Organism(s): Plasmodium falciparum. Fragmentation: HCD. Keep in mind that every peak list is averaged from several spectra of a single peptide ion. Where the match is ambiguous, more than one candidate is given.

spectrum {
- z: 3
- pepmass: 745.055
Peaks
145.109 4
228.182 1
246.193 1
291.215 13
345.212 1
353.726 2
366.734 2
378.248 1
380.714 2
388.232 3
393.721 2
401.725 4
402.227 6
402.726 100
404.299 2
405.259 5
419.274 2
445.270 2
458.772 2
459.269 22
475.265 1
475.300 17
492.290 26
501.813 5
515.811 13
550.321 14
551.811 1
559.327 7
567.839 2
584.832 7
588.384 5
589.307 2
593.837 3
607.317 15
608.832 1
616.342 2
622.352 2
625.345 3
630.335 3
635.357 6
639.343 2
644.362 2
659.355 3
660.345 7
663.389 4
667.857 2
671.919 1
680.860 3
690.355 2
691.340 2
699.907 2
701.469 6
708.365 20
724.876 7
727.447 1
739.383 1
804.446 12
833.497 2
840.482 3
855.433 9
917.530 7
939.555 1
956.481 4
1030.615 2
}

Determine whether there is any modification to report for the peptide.
Modified: yes (an iTRAQ 4-plex tag on the N-terminus, an iTRAQ 4-plex tag on K3, carbamidomethylation on C9 and an iTRAQ 4-plex tag on K16).

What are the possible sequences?
(itraq4)-GNK(itraq4)TDIISC(cam)TFTDSNK(itraq4)
Assignment confidence: 99%

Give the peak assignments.
* 291.215 = y1
* 405.259 = y2
* 492.290 = y3
* 607.317 = y4
* 708.365 = y5
* 855.433 = y6
* 956.481 = y7
* 345.212 = b4(2+)
* 804.446 = b5
* 402.726 = b5(2+)
* 917.530 = b6
* 459.269 = b6(2+)
* 1030.615 = b7
* 515.811 = b7(2+)
* 559.327 = b8(2+)
* 639.343 = b9(2+)
* 388.232 = y2-NH3
* 475.265 = y3-NH3
* 589.307 = y4-H2O
* 690.355 = y5-H2O
* 691.340 = y5-NH3
* 393.721 = b5-H2O(2+)
* 550.321 = b8-H2O(2+)
* 630.335 = b9-H2O(2+)
* 680.860 = b10-H2O(2+)
* 739.383 = precursor-NH3(3+)
* 145.109 = whole tag

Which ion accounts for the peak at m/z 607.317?
That peak, m/z 607.317, is y4: the last 4 residues (DSNK), charge 1+.

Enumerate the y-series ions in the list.
y1, y2, y3, y4, y5, y6 and y7.

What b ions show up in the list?
b4, b5, b6, b7, b8 and b9.